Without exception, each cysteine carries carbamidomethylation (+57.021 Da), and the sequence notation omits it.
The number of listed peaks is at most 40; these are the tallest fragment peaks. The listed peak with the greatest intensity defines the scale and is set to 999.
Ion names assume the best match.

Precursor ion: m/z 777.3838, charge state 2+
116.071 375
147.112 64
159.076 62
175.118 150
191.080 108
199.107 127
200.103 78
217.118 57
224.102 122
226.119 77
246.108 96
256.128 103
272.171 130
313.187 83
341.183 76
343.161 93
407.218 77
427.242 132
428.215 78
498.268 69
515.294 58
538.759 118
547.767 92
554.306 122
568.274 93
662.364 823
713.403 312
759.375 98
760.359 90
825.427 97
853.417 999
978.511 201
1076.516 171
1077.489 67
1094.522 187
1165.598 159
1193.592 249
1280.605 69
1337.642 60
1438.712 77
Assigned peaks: 116.071 = y1, 217.118 = y2, 427.242 = b4, 853.417 = b8, 1094.522 = b11, 547.767 = b11^2, 1193.592 = b12, 1280.605 = b13, 1337.642 = b14, 1438.712 = b15, 199.107 = y2-H2O, 256.128 = y3-H2O, 343.161 = y4-H2O, 1076.516 = b11-H2O, 1077.489 = b11-NH3, 538.759 = b11-H2O^2, 825.427 = a8, 1165.598 = a12, 159.076 = int(GT), 200.103 = int(AQ), 246.108 = int(SGT), 341.183 = int(PGSV), 428.215 = int(PGSVS)
Top candidate: AAQRPEAEPGSVSGTP - 0.90
Mods: none; Calculated mass: 1552.7481 Da; Explained intensity: 57%; Bonds covered: 7 of 15; From protein: HTH tetR-type domain-containing protein (SRIMR7_26615, A0ABY3Z7F9); Protein positions: 275-290; Protein's organism: Streptomyces rimosus; Precursor neutral mass: 1552.753 Da; Order not fixed by the main ion series: A1-R4, P5-E8, P9-S11

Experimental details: The sample comes from Streptomyces rimosus subsp. rimosus. Sample conditions: material: cells. Digestion was done with trypsin. Mass spectrometer used: Q Exactive HF. Fragments with a clear isotope pattern were recalculated as singly charged ions.